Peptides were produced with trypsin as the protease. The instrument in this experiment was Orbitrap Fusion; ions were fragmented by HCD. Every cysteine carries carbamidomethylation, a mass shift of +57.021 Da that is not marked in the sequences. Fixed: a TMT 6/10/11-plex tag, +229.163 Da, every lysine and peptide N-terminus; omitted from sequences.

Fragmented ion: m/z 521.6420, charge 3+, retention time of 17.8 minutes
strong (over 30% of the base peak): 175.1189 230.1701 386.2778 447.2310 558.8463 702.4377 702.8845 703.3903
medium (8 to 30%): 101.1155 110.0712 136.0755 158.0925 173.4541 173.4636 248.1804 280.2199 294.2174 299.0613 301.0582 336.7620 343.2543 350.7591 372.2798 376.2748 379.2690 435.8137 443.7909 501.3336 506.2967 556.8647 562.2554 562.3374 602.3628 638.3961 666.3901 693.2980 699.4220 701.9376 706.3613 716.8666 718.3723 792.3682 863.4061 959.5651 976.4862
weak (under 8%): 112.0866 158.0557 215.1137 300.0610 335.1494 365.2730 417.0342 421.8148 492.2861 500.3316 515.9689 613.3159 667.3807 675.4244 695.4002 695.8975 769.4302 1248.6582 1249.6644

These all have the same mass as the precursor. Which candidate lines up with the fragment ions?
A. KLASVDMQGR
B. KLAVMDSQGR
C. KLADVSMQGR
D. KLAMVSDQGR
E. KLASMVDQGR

Answer: B (KLAVMDSQGR). Looking at matched b and y ions, we get 9 for A, 15 for B, 10 for C, 11 for D and 9 for E.

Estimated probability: 0.99
Identified fragments: 558.8463 = b(6)++, 447.2310 = y(4), 386.2778 = b(3)++, 230.1701 = cleaved tag, 175.1189 = y(1), 693.2980 = y(6), 435.8137 = b(4)++, 792.3682 = y(7), 863.4061 = y(8), 294.2174 = b(1)++, 350.7591 = b(2)++, 976.4862 = y(9), 602.3628 = b(7)++, 158.0925 = y(1)-NH3, 501.3336 = b(5)++, 666.3901 = b(8)++, 562.2554 = y(5), 515.9689 = prec-NH3+++, 215.1137 = y(2)-NH3, 112.0866 = immonium R-NH3